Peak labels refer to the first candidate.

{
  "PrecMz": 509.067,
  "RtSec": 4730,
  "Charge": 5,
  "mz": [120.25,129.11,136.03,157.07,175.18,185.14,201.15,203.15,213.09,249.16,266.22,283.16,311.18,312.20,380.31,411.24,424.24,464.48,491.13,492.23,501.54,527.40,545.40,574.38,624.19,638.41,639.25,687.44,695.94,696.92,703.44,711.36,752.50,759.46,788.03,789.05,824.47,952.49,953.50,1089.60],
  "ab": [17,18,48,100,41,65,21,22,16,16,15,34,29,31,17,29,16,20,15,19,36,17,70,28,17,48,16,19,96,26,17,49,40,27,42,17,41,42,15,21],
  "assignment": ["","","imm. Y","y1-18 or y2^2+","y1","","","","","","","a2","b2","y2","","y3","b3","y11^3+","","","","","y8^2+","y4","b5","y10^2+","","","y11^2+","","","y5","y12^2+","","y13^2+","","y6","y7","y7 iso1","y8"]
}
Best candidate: FYLAEMVIAIDSVHQLHYVHR
P(correct): 0.99
Modifications: none
Formula: C118H177N31O30S
Calculated mass: 2540.2998 Da
Bond coverage: 15 of 20
From protein: Serine/threonine-protein kinase MRCK alpha (Cdc42bpa, Q3UU96)
Taxon: Mus musculus
Neutral mass: 2540.299 Da
Order not shown by the fragments: F1-Y2, A4-E5, M6-I8, S12-V13

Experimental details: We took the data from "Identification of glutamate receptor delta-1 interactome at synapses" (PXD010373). Sample from Mus musculus. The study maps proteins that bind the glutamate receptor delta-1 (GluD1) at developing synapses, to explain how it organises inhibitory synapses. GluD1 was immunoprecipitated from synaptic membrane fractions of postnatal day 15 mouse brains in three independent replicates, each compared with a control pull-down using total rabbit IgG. Conditions of this sample: strain: Swiss; material: brain synaptic membrane fraction; time: postnatal day 15; extract: immunoprecipitation, on-bead tryptic digest. Digestion of the proteins employed trypsin. The instrument was Orbitrap Fusion Lumos, and the fragmentation method was HCD. MS2 resolution: low (0.5 m/z tolerance).